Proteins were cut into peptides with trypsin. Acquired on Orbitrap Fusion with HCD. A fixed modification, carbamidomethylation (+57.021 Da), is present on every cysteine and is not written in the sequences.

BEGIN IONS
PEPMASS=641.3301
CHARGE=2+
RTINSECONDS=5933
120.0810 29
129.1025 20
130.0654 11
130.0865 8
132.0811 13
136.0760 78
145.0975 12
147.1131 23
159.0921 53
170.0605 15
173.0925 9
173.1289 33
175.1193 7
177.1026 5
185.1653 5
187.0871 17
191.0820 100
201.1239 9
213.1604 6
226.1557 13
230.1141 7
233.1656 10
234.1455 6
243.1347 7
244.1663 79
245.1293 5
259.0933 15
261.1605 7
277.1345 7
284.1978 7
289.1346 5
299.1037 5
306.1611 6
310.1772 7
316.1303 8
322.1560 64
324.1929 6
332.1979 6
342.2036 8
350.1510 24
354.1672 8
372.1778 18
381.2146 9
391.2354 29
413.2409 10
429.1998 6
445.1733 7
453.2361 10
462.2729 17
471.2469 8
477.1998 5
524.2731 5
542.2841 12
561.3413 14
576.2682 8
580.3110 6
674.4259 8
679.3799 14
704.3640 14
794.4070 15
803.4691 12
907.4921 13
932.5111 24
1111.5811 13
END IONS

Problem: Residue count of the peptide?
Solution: It has 10 residues.

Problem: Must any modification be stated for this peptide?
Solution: None to report.

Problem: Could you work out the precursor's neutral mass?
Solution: Take the m/z, subtract 1.00728, multiply what remains by 2, and you get 1280.646 Da.

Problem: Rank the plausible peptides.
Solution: YWEEIVAFPK - 0.99

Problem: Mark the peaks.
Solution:
244.17 → y2
136.08 → imm(Y)
322.16 → a2
159.09 → imm(W)
391.24 → y3
120.08 → imm(F)
350.15 → b2
932.51 → y8
147.11 → y1
129.10 → y1-H2O
372.18 → internal EEI
462.27 → y4
259.09 → internal EE
561.34 → y5
226.16 → y2-H2O
803.47 → y7
413.24 → internal EIVA
471.25 → internal EEIV
674.43 → y6
130.09 → y1-NH3
354.17 → internal EEI-H2O
342.20 → internal EIV
316.13 → internal WE
284.20 → internal IVA
445.17 → internal WEE
243.13 → internal EI
213.16 → internal IV
324.19 → internal EIV-H2O
245.13 → internal FP
185.17 → internal IV-CO